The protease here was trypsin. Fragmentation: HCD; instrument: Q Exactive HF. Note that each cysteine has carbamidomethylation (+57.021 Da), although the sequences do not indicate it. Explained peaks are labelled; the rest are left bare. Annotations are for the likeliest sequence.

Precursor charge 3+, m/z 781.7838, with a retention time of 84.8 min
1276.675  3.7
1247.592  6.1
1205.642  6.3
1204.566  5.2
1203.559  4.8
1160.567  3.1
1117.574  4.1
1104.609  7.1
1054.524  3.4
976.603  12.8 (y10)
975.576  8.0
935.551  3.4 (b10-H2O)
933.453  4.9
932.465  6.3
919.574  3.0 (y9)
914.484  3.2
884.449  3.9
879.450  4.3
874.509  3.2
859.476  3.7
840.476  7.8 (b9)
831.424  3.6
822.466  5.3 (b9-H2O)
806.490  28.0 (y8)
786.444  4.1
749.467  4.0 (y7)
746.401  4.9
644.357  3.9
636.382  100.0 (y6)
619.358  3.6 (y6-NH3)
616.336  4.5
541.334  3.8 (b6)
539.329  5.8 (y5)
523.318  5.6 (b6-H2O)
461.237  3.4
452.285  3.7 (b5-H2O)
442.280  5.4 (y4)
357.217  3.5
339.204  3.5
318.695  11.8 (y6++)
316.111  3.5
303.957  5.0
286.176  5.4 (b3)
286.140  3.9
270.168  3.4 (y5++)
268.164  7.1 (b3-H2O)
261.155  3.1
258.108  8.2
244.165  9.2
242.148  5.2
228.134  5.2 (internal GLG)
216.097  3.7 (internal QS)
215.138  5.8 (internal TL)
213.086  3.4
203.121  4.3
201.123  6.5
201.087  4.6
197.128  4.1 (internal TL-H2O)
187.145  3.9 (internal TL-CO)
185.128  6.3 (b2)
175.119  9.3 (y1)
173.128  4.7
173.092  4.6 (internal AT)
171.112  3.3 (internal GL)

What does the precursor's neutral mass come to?
A neutral mass of 2342.330 Da follows from (m/z − 1.00728) × 3.

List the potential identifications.
LATLAALDALAQSQGLGLPPPAVR (confident)

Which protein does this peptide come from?
Cullin-associated NEDD8-dissociated protein 2 (Cand2, Q6ZQ73), residues 669 to 692.

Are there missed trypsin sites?
It has none.

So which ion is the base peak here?
At m/z 636.382: y6, corresponding to the last 6 residues (PPPAVR), charge 1+.

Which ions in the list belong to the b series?
b2, b3, b6 and b9.